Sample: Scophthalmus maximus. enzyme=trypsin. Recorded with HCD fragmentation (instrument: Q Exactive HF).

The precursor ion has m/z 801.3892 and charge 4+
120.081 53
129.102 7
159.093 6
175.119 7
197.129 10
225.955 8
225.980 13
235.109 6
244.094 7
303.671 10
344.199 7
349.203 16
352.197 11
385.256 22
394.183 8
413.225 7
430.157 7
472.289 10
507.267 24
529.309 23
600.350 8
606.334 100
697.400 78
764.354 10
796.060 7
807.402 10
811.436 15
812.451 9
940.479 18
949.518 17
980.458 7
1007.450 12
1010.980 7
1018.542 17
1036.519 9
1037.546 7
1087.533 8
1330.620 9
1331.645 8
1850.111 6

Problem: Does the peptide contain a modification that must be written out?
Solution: Yep: oxidation on M20.

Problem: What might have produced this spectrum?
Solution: HGAQLVPVFSFGENELFDQM[Oxidation]ENPAGSPLR
P(correct): 99%

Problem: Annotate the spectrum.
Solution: [(120.081, "imm(F)"), (175.119, "y(1)"), (197.129, "VP internal"), (235.109, "FS internal"), (244.094, "EN internal"), (303.671, "b(6)++"), (344.199, "PVF internal"), (349.203, "y(7)++"), (352.197, "b(7)++"), (385.256, "y(3)"), (394.183, "b(4)"), (430.157, "GENE internal"), (472.289, "y(4)"), (507.267, "b(5)"), (529.309, "y(5)"), (600.350, "y(6)"), (606.334, "b(6)"), (697.400, "y(7)"), (811.436, "y(8)"), (940.479, "y(9)"), (949.518, "b(9)"), (1018.542, "b(10)-H2O"), (1087.533, "y(10)"), (1330.620, "y(12)")]

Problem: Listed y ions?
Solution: y1, y3, y4, y5, y6, y7, y8, y9, y10 and y12.

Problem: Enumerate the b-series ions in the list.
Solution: b4, b5, b6, b7 and b9.

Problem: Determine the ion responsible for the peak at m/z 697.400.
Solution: That peak, m/z 697.400, is y(7): the last 7 residues (PAGSPLR), charge 1+.

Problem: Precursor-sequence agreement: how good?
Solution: With a calculated m/z of 801.3870, the error comes to +2.7 ppm.